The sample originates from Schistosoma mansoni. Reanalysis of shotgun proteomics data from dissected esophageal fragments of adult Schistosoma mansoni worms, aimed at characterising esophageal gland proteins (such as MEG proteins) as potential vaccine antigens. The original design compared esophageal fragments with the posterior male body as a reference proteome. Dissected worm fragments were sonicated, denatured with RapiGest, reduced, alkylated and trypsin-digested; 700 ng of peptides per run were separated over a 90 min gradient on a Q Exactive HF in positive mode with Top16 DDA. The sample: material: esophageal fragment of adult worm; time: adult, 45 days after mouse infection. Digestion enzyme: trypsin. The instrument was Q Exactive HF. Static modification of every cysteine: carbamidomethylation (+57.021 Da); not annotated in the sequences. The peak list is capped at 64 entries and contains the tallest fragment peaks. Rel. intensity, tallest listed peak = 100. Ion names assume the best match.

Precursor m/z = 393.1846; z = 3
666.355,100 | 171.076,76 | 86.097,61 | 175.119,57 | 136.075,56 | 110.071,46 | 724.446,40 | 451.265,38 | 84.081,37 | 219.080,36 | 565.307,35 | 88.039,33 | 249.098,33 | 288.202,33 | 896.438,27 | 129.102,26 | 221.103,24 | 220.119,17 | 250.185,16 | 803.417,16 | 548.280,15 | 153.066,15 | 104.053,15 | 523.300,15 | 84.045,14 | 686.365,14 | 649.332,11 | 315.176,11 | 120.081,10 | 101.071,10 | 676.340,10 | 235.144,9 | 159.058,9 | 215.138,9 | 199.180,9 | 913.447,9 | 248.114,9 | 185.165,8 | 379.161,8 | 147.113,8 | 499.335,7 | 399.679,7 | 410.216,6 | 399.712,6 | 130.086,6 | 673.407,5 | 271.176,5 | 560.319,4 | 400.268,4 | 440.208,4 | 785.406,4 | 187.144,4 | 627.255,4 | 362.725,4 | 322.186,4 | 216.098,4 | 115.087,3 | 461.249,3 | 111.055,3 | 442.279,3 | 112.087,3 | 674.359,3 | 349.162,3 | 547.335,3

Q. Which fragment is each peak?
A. y1 175.119; y2 288.202; y3 451.265; y4 565.307; y5 666.355; y6 803.417; y2-NH3 271.176; y4-NH3 548.280; y5-NH3 649.332; y6-H2O 785.406; a1 88.039; a2 219.080; int(TN) 216.098; int(TNY) 379.161; Imm-Q-NH3 84.045; Imm-L/I 86.097; Imm-Q 101.071; Imm-M 104.053; Imm-H 110.071; Imm-R-NH3 112.087; Imm-Y 136.075

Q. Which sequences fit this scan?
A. DMQHTNYLR [secure, 99%]

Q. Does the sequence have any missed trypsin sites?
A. No.

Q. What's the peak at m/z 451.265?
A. You are looking at y3 at m/z 451.265, which corresponds to the last 3 residues (YLR), charge 1+.

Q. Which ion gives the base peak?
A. That's y5 at m/z 666.355, in other words the last 5 residues (TNYLR), charge 1+.